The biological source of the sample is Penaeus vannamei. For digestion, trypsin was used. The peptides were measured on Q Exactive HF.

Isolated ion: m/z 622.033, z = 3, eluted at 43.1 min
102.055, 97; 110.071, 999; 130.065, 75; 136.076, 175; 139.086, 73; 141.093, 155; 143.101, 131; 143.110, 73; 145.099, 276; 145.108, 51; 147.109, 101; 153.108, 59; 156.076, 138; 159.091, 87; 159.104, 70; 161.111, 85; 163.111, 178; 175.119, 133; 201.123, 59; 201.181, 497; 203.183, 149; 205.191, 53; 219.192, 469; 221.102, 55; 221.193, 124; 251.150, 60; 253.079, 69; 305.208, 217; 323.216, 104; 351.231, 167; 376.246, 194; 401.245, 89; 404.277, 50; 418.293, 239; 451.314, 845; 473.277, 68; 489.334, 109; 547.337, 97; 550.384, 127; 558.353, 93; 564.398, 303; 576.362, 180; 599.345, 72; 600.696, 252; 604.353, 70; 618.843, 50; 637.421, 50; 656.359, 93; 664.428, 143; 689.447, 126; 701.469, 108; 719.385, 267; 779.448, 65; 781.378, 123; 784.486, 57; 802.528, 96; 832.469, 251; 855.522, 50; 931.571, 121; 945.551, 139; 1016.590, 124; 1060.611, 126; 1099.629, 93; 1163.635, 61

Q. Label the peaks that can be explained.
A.
imm(E): 102.055
imm(H): 110.071
intact tag: 305.208
y3^2+: 351.231
b1: 418.293
y1: 451.314
b2: 547.337
y2: 564.398
a3: 576.362
precursor-64^3+: 600.696
b3: 604.353
y3: 701.469
b4: 719.385
b5: 832.469
b6: 945.551
b7: 1016.590
b8-64: 1099.629
b8: 1163.635

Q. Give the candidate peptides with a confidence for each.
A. {"[iTRAQ8plex]-LEGDLLAM[Oxidation]HLK[iTRAQ8plex]": "99%"}

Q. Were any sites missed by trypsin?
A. No missed cleavages.

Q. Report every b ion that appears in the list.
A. b1, b2, b3, b4, b5, b6, b7 and b8.

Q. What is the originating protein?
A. RRM domain-containing protein (C7M84_010173, A0A3R7PMP3), residues 65 to 75.

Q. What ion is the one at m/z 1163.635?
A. The identity of the m/z 1163.635 peak is b8: the first 8 residues (LEGDLLAM), charge 1+.